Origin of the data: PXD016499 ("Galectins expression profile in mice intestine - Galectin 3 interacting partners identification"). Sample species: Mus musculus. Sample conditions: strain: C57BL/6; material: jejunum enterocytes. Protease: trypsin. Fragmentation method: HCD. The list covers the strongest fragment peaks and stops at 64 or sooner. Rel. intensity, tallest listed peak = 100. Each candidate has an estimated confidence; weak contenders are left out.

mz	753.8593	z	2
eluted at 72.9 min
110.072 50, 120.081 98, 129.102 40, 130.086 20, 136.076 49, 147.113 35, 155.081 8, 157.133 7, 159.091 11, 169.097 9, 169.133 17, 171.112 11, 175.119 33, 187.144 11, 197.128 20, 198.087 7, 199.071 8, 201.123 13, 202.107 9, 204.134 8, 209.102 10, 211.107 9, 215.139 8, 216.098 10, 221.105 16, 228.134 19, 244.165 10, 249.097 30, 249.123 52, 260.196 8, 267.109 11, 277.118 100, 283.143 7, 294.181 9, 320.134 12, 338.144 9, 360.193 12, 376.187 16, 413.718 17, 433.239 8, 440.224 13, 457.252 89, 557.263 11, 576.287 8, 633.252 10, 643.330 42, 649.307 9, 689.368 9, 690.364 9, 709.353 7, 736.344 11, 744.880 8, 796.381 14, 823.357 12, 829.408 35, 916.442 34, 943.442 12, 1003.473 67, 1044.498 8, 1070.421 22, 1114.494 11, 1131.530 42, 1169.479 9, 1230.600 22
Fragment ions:
175.119: y1 +R
457.252: y4 +PNA
643.330: y5 +W
829.408: y6 +W
916.442: y7 +S
1003.473: y8 +S
1131.530: y9 +Q
1230.600: y10 +V
277.118: b2 +FE
376.187: b3 +V
440.224: y4-17
557.263: y9-18(2+)
249.123: a2
198.087: internal QS-18
216.098: internal QS
228.134: internal VQ
120.081: immonium F
159.091: immonium W
Likeliest peptide: FEVQSSWWPNAR
Match probability: 0.99
Alternatives: none in contention
Modified residues: none
Elemental formula: C70H95N19O19
Theoretical neutral mass: 1505.7052 Da
Explained intensity: 52%
Backbone bonds with an ion: 8 of 11
Observed mass: 1505.704 Da